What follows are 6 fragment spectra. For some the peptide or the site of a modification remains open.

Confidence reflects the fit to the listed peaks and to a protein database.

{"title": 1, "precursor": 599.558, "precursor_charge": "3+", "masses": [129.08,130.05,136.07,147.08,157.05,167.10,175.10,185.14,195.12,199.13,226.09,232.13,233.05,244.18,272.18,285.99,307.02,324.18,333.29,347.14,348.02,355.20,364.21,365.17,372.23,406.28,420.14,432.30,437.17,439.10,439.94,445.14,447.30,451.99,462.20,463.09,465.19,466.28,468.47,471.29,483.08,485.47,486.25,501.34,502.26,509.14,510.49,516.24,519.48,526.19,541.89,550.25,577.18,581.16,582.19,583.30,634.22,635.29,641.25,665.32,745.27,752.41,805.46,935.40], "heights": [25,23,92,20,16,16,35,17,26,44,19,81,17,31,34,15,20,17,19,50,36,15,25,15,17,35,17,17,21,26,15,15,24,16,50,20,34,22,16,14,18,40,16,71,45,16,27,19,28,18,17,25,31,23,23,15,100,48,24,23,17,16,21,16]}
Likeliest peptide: LIHGEDSDS(+79.97)EGDDDGR (prob. 0.85); alternatively LIHGEDS(+79.97)DSEGDDDGR (prob. 0.15)
Monoisotopic mass: 1795.6534 Da; Explained intensity: 36%
Interpreted peaks (best match): {"175.10": "y1", "232.13": "y2", "347.14": "y3", "462.20": "y4", "577.18": "y5", "634.22": "y6", "364.21": "b3", "550.25": "b5", "665.32": "b6", "333.29": "b6 2+", "752.41": "b7", "582.19": "b10 2+", "157.05": "y1-H2O", "445.14": "y4-NH3", "745.27": "y7-H2O", "199.13": "a2", "463.09": "y4 13C", "635.29": "y6 13C"}

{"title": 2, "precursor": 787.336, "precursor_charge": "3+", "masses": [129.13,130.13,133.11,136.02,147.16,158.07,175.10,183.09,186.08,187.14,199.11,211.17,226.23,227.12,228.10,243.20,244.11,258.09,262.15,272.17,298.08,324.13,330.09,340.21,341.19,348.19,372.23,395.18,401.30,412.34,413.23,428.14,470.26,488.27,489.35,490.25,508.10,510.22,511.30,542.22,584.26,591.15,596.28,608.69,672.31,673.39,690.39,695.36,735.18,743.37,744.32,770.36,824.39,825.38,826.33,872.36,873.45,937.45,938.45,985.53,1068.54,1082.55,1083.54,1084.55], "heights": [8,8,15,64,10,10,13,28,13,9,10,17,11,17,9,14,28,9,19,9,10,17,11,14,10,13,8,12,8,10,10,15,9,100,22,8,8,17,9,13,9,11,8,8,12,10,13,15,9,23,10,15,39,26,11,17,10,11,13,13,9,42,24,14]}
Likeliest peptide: DQPPEADGQELPLEAS(+79.97)DPESR (prob. 0.99)
Monoisotopic mass: 2358.9853 Da; Explained intensity: 47%
Interpreted peaks: {"175.10": "y1", "262.15": "y2", "488.27": "y4", "770.36": "y6", "244.11": "b2", "938.45": "b9", "158.07": "y1-NH3", "470.26": "y4-H2O", "672.31": "y6-H3PO4", "743.37": "y7-H3PO4", "824.39": "y7-NH3", "372.23": "y7-H3PO4 2+", "872.36": "y8-H3PO4", "1082.55": "y10-H3PO4", "227.12": "b2-NH3", "324.13": "b3-NH3", "542.22": "y9 2+ or y10-H3PO4 2+", "985.53": "b18 2+ or y9-H3PO4", "489.35": "y4 13C", "744.32": "y7-H3PO4 13C", "825.38": "y7-NH3 13C", "873.45": "y8-H3PO4 13C"}

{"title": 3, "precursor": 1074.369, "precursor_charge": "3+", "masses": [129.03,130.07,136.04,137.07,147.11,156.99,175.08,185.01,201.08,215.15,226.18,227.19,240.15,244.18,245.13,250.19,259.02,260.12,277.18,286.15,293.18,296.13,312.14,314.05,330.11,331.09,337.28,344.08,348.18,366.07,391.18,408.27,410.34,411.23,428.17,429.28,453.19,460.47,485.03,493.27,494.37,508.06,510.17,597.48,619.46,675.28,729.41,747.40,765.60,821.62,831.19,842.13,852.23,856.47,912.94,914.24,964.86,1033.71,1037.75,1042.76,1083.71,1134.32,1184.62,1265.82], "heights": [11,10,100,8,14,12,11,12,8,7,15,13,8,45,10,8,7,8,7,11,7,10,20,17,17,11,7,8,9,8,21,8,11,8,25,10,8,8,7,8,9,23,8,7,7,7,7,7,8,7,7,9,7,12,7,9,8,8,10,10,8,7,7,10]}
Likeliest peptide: unidentified

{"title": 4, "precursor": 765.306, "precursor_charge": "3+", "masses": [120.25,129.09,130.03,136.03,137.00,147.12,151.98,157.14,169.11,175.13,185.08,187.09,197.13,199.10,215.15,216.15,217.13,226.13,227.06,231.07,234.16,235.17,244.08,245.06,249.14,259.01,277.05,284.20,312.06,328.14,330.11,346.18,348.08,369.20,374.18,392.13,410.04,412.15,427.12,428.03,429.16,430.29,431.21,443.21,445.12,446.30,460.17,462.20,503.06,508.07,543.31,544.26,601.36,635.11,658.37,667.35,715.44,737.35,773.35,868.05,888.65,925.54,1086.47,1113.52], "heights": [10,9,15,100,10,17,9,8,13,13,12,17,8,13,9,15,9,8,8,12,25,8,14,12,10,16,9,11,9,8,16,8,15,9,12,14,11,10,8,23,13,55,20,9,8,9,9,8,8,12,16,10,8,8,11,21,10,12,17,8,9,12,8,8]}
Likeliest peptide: no confident match

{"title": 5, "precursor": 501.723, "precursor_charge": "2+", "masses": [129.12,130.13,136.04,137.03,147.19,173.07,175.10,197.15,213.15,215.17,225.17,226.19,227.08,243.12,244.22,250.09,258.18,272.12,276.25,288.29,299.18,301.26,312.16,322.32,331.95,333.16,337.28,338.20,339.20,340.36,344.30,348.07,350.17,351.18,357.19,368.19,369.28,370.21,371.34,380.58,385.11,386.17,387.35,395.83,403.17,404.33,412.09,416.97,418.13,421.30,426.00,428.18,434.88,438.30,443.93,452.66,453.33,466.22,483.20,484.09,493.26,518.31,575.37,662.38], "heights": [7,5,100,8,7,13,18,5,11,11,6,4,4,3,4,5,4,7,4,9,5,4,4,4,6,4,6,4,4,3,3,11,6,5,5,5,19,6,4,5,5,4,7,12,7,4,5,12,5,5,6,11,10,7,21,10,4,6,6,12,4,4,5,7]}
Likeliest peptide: ELSHS(+79.97)PPR (prob. 0.99)
Monoisotopic mass: 1001.4332 Da; Explained intensity: 22%
Interpreted peaks: {"175.10": "y1", "272.12": "y2", "369.28": "y3", "243.12": "b2", "438.30": "y4-H3PO4", "575.37": "y5-H3PO4", "288.29": "y5-H3PO4 2+", "662.38": "y6-H3PO4", "225.17": "b2-H2O", "312.16": "b3-H2O", "215.17": "a2", "452.66": "prec-H3PO4 2+", "370.21": "y3 13C"}

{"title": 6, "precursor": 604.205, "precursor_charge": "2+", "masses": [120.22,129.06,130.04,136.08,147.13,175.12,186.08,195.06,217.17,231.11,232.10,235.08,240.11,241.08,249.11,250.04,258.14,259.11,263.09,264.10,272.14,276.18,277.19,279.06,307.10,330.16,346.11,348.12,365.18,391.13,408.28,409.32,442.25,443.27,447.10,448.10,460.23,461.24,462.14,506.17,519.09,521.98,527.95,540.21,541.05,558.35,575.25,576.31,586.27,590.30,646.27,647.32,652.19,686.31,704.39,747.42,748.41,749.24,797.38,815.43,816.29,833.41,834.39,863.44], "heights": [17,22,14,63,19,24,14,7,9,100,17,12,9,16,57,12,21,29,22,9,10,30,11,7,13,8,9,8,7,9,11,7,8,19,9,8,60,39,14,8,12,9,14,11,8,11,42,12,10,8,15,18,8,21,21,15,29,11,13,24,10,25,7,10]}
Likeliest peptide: EFEEDS(+79.97)DEK (prob. 0.99)
Monoisotopic mass: 1206.3966 Da; Explained intensity: 41%
Interpreted peaks: {"147.13": "y1", "276.18": "y2", "391.13": "y3", "558.35": "y4", "129.06": "y1-H2O", "258.14": "y2-H2O", "460.23": "y4-H3PO4", "231.11": "y4-H3PO4 2+", "575.25": "y5-H3PO4", "704.39": "y6-H3PO4", "833.41": "y7-H3PO4", "249.11": "a2", "259.11": "b2-H2O or y2-NH3", "120.22": "imm F", "576.31": "y5-H3PO4 13C"}

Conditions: Organism of origin: Mus musculus. Data acquired on Orbitrap Fusion Lumos. The fragment scans are low resolution (about ±0.5 m/z).